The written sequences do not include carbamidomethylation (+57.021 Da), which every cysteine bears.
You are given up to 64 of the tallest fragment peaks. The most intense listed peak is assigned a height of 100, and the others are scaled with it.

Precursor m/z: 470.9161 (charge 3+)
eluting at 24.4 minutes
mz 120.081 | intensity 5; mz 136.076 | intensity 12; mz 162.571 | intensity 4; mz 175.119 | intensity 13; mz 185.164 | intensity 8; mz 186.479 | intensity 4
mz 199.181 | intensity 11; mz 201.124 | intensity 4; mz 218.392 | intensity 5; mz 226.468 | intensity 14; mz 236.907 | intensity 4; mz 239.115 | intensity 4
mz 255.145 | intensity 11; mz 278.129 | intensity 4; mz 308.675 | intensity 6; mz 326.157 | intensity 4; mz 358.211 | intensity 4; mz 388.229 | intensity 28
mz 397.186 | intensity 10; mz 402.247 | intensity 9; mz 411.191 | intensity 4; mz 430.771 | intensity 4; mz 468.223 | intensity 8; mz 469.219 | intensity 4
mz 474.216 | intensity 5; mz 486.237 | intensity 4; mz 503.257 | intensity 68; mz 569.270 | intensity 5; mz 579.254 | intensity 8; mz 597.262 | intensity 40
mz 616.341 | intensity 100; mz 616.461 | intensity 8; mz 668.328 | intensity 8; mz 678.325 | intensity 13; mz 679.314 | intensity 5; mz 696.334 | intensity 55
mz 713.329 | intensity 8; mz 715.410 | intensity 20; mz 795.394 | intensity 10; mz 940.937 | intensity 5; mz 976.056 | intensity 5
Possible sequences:
  ASHTAEVVLDNVR, probability 0.99
PTMs: none; Precursor error: +0.1 ppm; Share of listed intensity explained: 72%; Bond coverage: 9 of 12; Precursor neutral mass: 1409.726 Da; Order not shown by the fragments: A1-T4
Interpreted peaks: 616.341 (y5); 503.257 (y4); 696.334 (b7); 597.262 (b6); 388.229 (y3); 715.410 (y6); 678.325 (b7-H2O); 175.119 (y1); 397.186 (b4); 795.394 (b8); 468.223 (b5); 579.254 (b6-H2O); 308.675 (y5++); 569.270 (b11++); 486.237 (y4-NH3); 239.115 (int. HT); 278.129 (b3-H2O); 358.211 (y6++)

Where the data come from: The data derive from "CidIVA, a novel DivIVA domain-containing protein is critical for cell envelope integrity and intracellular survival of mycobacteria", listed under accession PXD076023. Experimental condition: organism: Mycobacterium smegmatis; material: cell lysate immunoprecipitate; treatment: anti-FLAG pull-down; time: 12 h growth. Digestion protease: trypsin. Instrument used: orbitrap. Fragmentation used: HCD.